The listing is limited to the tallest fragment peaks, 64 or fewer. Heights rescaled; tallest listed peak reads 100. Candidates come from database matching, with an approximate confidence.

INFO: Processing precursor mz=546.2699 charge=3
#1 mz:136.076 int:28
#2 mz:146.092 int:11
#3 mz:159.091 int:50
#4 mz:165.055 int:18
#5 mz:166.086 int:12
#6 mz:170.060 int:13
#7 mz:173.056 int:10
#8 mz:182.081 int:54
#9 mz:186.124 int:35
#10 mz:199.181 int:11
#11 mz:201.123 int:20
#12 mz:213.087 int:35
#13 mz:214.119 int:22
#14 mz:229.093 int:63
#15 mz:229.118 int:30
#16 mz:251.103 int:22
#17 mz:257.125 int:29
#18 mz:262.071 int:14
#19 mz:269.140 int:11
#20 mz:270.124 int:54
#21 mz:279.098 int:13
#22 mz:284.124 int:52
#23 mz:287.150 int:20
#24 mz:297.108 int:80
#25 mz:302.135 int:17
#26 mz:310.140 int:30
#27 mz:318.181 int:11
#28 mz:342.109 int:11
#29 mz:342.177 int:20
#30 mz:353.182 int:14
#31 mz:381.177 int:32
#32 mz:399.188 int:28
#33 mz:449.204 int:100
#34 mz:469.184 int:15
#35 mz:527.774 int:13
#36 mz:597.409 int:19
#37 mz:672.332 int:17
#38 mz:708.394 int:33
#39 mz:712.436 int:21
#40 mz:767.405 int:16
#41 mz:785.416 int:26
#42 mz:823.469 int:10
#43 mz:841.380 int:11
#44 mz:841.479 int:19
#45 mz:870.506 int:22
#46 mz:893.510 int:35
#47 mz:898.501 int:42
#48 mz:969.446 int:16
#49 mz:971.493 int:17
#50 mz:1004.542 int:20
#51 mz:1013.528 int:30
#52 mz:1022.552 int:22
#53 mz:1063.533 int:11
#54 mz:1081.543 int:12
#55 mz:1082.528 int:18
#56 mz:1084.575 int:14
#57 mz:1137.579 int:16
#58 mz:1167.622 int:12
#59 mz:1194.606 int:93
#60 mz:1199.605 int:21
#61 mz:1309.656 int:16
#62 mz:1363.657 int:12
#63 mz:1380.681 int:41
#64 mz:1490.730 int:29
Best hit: GAQWGDEGKGKIIDY 0.99
Modified residues: none
Molecular formula: C73H109N19O24
Theoretical neutral mass: 1635.7893 Da
Matched intensity: 33%
Bond coverage: 8 of 14
Order taken from the database: G1-Q3, G8-K9, G10-I13
Ion assignments:
136.076  immonium Y
159.091  immonium W
182.081  y1
257.125  b3
279.098  y2-H2O
297.108  y2
708.394  y6
893.510  y8
1004.542  y9-H2O
1022.552  y9
1137.579  y10
1194.606  y11
1363.657  y12-NH3
1380.681  y12
1490.730  y13-H2O

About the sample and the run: Biological source: Caenorhabditis elegans. The study asks whether the disordered C-terminal domain of the synaptonemal complex protein SYP-4 carries phosphorylation sites that regulate meiotic crossovers in C. elegans. HA-tagged SYP-4 was immunoprecipitated from meiotic nuclei of synchronised young adults (three biological replicates; two trypsin-digested, one chymotrypsin-digested) and analysed for phosphosites. There are no treatment or genotype comparisons. Sample conditions: strain: syp-4::ha(ie29); gfp::cosa-1(meIs8); genotype: HA-tagged SYP-4, GFP-tagged COSA-1; material: meiotic nuclei from germline; time: young adult (48 hours after L1); medium: peptone-enriched nematode growth medium with E. coli OP50; treatment: bait: anti-HA antibody (SYP-4::HA); extract: anti-HA immunoprecipitation, in-gel digestion. Protease used: chymotrypsin.